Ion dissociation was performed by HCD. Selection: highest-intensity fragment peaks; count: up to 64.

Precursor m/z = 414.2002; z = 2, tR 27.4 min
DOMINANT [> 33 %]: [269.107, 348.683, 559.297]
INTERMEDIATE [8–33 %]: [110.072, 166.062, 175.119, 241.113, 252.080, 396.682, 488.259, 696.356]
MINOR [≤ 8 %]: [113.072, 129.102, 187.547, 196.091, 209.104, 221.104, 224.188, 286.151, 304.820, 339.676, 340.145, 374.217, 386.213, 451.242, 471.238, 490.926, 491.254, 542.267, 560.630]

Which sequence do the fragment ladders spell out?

The uncharged mass of the precursor at m/z 414.2002 (2+) is 826.386 Da.

Stepping through the y ions from the C-terminus, beginning from water plus a proton (19.018):
y1 175.119: +156.101 = R
y3 374.217: +199.098 = a gap consistent with A + Q
y4 488.259: +114.042 = N
y5 559.297: +71.038 = A
y6 696.356: +137.059 = H
Final y -> MH+: 131.04 = M

b series (read from the N-terminus; start 1.007, a proton):
b2 269.107: +268.100 = a gap consistent with H + M
b3 340.145: +71.038 = A

These steps get as far as MHAN[gap 199.098]R, leaving the gaps open.

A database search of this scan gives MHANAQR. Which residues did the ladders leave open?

199.098: AQ, 199.096 by calculation
Calculated mass 826.387 Da; observed 826.386 Da.

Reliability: 90%
Annotated peaks:
175.119,y1
374.217,y3
488.259,y4
559.297,y5
696.356,y6
348.683,y6(2+)
269.107,b2
340.145,b3
286.151,y2-NH3
542.267,y5-NH3
241.113,a2
209.104,int. HA
110.072,immonium H